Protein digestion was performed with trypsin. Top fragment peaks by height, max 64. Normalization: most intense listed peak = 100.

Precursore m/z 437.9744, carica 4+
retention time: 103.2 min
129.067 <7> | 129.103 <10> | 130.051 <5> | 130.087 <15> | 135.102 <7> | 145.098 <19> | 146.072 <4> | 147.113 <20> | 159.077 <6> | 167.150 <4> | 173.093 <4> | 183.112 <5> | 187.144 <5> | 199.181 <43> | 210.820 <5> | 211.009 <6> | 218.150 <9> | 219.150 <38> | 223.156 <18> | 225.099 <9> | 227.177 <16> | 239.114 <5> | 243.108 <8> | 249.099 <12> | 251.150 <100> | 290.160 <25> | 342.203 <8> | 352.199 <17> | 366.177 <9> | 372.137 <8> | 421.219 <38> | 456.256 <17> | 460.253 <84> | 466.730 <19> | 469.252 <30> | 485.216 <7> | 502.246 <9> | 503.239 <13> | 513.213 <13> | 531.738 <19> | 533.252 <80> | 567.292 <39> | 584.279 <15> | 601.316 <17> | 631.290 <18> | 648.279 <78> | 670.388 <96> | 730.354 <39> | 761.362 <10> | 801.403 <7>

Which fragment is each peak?
m/z 147.113: y1+
m/z 218.150: y2+
m/z 460.253: y4+
m/z 670.388: y6+
m/z 251.150: b2+
m/z 352.199: b3+
m/z 567.292: b5+
m/z 466.730: b8++
m/z 129.103: y1-H2O+
m/z 130.087: y1-NH3+
m/z 421.219: b4-H2O+
m/z 531.738: b9-NH3++
m/z 223.156: a2+
m/z 243.108: internal NQ
m/z 366.177: internal VEH
m/z 513.213: internal VEHM(ox)

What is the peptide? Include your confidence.
HLTSQVEHM(ox)PLNQAK
Reliability: almost certain
Could also be: none close

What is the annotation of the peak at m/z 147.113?
The identity of the m/z 147.113 peak is y1+: the last residue (K), charge 1+.